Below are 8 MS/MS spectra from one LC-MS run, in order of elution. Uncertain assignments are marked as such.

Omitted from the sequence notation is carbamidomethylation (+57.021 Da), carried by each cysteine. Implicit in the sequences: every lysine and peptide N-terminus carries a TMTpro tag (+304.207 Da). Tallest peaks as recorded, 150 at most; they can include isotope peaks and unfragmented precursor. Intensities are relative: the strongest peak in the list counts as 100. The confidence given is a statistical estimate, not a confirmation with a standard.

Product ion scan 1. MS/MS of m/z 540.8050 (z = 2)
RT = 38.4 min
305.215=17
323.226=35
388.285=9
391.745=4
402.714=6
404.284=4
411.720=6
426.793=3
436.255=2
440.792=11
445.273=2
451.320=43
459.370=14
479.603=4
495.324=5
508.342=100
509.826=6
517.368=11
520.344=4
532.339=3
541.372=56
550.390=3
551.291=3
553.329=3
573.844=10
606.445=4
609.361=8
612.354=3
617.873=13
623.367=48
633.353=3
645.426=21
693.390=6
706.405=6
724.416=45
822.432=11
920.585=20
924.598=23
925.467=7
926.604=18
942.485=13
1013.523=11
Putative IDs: unknown
Precursor neutral mass: 1079.595 Da

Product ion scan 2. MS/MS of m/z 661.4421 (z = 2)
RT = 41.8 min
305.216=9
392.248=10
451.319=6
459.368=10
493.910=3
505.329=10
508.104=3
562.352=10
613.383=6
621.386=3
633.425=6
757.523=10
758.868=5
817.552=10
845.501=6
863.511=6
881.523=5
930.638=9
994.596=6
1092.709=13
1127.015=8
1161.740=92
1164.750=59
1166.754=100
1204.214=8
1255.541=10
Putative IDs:
* SIGVPIK	60%
* another sequence or form	40%
Precursor neutral mass: 1320.870 Da
Ions assigned:
305.216	whole tag
392.248	b1+
451.319	y1+
505.329	b2+
562.352	b3+
817.552	y5+
930.638	y6+

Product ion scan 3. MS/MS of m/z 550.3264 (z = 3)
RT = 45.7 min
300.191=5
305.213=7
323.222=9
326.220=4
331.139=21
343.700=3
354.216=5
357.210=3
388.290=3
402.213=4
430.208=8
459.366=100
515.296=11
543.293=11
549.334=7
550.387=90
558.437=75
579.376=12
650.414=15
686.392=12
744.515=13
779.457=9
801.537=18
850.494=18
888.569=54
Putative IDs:
* FPHLAEAQK	90%
Matched intensity: 15% | From protein: Large ribosomal subunit protein uL29m (MRPL47, Q9HD33) | Precursor neutral mass: 1647.957 Da
Ions assigned:
305.213	whole tag
343.700	b3++
579.376	y2+
650.414	y3+
686.392	b3+
779.457	y4+
850.494	y5+

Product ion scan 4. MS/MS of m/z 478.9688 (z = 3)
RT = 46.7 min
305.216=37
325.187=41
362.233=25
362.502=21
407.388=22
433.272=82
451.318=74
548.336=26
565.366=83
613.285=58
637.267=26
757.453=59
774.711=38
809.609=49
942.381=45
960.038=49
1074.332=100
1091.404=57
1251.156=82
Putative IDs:
* GAPLNINK	95%
Matched intensity: 44% | From protein: TBC1 domain family member 5 (TBC1D5, Q92609) | Precursor neutral mass: 1433.885 Da
Ions assigned:
305.216	whole tag
325.187	int(PLN)
362.233	b1+
433.272	b2+
451.318	y1+
548.336	y2-NH3+
565.366	y2+
757.453	b5+

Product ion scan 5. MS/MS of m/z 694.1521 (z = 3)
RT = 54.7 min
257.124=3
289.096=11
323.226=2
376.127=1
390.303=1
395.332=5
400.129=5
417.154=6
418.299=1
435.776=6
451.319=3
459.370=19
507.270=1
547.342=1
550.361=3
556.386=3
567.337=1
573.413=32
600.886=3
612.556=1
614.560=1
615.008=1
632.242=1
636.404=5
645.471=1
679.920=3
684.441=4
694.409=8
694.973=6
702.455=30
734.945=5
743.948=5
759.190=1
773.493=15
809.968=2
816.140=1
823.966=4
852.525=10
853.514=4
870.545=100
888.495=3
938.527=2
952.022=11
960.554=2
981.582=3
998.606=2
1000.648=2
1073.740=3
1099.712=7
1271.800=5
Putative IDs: not identified
Precursor neutral mass: 2079.434 Da

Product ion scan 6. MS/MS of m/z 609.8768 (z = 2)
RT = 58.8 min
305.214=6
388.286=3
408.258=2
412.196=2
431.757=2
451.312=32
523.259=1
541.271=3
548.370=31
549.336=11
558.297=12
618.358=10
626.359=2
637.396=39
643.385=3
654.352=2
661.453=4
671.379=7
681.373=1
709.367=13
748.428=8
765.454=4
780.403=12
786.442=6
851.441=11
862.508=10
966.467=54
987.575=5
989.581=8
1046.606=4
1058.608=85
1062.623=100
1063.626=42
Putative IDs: unknown
Precursor neutral mass: 1217.739 Da

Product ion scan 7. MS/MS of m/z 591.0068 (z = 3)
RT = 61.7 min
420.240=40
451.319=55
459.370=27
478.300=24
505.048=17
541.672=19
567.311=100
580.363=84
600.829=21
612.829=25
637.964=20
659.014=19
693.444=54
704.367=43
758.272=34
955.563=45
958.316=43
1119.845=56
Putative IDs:
* DFHINFLEK	90%
Matched intensity: 52% | From protein: Alanine aminotransferase 2 (GPT2, Q8TD30) | Precursor neutral mass: 1769.999 Da
Ions assigned:
420.240	b1+
451.319	y1+
567.311	b2+
580.363	y2+
693.444	y3+
704.367	b3+

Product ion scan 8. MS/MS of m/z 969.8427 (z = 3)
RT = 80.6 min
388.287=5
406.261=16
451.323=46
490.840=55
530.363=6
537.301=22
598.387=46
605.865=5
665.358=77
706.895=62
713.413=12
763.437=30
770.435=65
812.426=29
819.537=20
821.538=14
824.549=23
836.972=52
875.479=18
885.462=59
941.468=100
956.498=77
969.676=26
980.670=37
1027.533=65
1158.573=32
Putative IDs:
* FPNRLNLEAINYMAADGDFK	90%
Matched intensity: 42% | From protein: Galectin-1 (LGALS1, P09382) | Precursor neutral mass: 2906.506 Da
Ions assigned:
451.323	y1+
598.387	y2+
713.413	y3+
770.435	y4+
875.479	b12++
885.462	y5+
956.498	y6+
1027.533	y7+
1158.573	y8+

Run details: Species: Homo sapiens. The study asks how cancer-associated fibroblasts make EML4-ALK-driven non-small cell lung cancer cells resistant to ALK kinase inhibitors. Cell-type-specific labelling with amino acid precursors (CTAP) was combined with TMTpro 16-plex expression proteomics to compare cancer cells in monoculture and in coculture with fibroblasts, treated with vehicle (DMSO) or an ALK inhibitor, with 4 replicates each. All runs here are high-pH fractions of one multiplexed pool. The protease here was trypsin. The measurements were made on Q Exactive.